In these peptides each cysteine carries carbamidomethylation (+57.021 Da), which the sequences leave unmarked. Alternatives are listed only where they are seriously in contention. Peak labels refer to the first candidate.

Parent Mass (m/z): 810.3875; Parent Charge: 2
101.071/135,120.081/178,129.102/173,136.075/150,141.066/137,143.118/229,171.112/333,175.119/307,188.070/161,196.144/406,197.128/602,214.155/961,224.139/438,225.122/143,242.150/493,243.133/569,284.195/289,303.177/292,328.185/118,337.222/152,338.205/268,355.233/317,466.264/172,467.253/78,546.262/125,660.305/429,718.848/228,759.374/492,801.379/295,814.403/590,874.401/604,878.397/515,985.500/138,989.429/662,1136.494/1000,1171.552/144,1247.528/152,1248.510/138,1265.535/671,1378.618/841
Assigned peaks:
y1 +R: 175.119
y2 +Q: 303.177
y4 +NE: 546.262
y5 +N: 660.305
y6 +V: 759.374
y7 +D: 874.401
y8 +D: 989.429
y9 +F: 1136.494
y10 +E: 1265.535
y11 +L: 1378.618
b2 +QL: 242.150
b3 +L: 355.233
y10-H2O: 1247.528
y10-NH3: 1248.510
b2-H2O: 224.139
b2-NH3: 225.122
b3-H2O: 337.222
b3-NH3: 338.205
b4-H2O: 466.264
b4-NH3: 467.253
a1: 101.071
a2: 214.155
prec-H2O++: 801.379
internal LE: 243.133
immonium F: 120.081
Candidate: QLLEFDDVNNEQR
P(correct): 99%
Molecular formula: C68H106N20O26
Monoisotopic mass: 1618.7587 Da
Bonds covered: 10 of 12
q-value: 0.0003
Observed mass: 1618.760 Da
Stretches of unproven order: Q1-L2, N10-E11

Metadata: Digestion protease: trypsin. The instrument was Q Exactive, and the fragmentation method was HCD.